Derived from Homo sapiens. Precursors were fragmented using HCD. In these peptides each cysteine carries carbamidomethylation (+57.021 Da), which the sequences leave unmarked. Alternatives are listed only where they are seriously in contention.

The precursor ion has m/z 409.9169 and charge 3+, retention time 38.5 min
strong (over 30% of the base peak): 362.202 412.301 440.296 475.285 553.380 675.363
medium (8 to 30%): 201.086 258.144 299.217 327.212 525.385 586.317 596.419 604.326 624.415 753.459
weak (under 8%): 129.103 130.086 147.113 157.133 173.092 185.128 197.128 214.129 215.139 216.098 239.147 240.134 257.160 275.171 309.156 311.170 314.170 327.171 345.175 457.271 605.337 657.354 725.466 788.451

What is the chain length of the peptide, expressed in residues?
A total of 11 residues.

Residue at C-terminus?
Lysine (K).

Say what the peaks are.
[(129.103, "y1-H2O"), (130.086, "y1-NH3"), (147.113, "y1"), (157.133, "internal LA-CO"), (173.092, "y3-NH3++"), (185.128, "internal LA"), (201.086, "internal AE"), (214.129, "b2"), (216.098, "internal SQ"), (257.160, "y2-H2O"), (258.144, "y2-NH3"), (275.171, "y2"), (299.217, "a3"), (314.170, "internal LAE"), (327.212, "b3"), (345.175, "y3-NH3"), (362.202, "y3"), (412.301, "a4"), (440.296, "b4"), (457.271, "y4-H2O"), (475.285, "y4"), (525.385, "a5"), (553.380, "b5"), (586.317, "y5-H2O"), (596.419, "a6"), (604.326, "y5"), (624.415, "b6"), (657.354, "y6-H2O"), (675.363, "y6"), (725.466, "a7"), (753.459, "b7"), (788.451, "y7")]

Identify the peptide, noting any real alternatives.
RGIILAEISQK
How sure: secure

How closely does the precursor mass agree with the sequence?
Taking 409.9188 as the calculated m/z, the error equals -4.7 ppm.

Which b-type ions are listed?
b2, b3, b4, b5, b6 and b7.

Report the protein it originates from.
UPF0193 protein EVG1 (C22orf23, Q9BZE7), residues 185 to 195.